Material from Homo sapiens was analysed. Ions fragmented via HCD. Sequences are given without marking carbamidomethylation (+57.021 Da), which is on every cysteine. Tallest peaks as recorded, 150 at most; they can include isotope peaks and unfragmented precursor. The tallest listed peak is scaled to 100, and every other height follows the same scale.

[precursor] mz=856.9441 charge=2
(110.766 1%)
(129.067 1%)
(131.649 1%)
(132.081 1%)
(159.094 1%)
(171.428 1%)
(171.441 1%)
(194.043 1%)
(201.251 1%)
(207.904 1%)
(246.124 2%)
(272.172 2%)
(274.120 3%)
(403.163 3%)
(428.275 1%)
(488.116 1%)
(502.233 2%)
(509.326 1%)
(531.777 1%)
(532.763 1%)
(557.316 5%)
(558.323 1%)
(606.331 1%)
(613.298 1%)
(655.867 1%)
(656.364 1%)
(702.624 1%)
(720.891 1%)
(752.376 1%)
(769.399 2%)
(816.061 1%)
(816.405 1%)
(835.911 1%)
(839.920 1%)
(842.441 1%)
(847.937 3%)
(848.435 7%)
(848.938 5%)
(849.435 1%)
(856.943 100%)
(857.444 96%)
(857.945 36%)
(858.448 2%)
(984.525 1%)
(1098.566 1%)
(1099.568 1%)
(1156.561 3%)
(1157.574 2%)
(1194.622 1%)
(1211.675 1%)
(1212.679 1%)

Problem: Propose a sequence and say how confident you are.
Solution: SWEVINSKPDERPR
ID confidence: 99%

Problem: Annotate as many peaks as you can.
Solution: 856.943 is precursor^2+ | 857.444 is precursor^2+ M+1 | 857.945 is precursor^2+ M+2 | 848.435 is precursor-17^2+ | 848.938 is precursor-17^2+ M+1 | 557.316 is y4 | 1156.561 is b10 | 403.163 is b3 | 847.937 is precursor-18^2+ | 274.120 is b2 | 1157.574 is b10 M+1 | 769.399 is y6 | 502.233 is b4 | 272.172 is y2 | 246.124 is a2 | 858.448 is precursor^2+ M+3 | 849.435 is precursor-17^2+ M+2 | 428.275 is y3 | 655.867 is y11^2+ | 752.376 is y6-17 | 558.323 is y4 M+1 | 1098.566 is y9 | 1099.568 is y9 M+1 | 606.331 is y10^2+ | 984.525 is y8 | 1194.622 is y10-17 | 159.094 is immonium W